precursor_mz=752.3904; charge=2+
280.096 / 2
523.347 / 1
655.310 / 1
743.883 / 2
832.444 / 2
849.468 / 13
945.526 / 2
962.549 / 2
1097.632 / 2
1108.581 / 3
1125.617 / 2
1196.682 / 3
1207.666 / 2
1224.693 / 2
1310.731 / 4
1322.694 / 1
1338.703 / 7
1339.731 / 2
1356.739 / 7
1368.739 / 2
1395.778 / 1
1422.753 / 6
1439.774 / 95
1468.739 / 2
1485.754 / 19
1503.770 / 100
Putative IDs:
1) LPRRPNDIYVNM[Oxidation] [90%]
Modified residues: oxidation on M12
Formula: C65H106N20O19S
Precursor mass error: -0.1 ppm
Cleavages seen: 5 of 11
Measured neutral mass: 1502.766 Da
Fragment matches: 280.096 (y2+), 655.310 (y5+), 523.347 (b4+), 849.468 (b7+), 962.549 (b8+), 1125.617 (b9+), 1224.693 (b10+), 832.444 (b7-NH3+), 945.526 (b8-NH3+), 1108.581 (b9-NH3+), 1207.666 (b10-NH3+), 1196.682 (a10+), 743.883 (precursor-NH3++), 1503.770 (precursor+)

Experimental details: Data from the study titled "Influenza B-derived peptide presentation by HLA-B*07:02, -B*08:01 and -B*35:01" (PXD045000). The biological material was derived from Homo sapiens. Keep in mind that nobody digested this sample with a protease before measuring it. The data come from Q Exactive.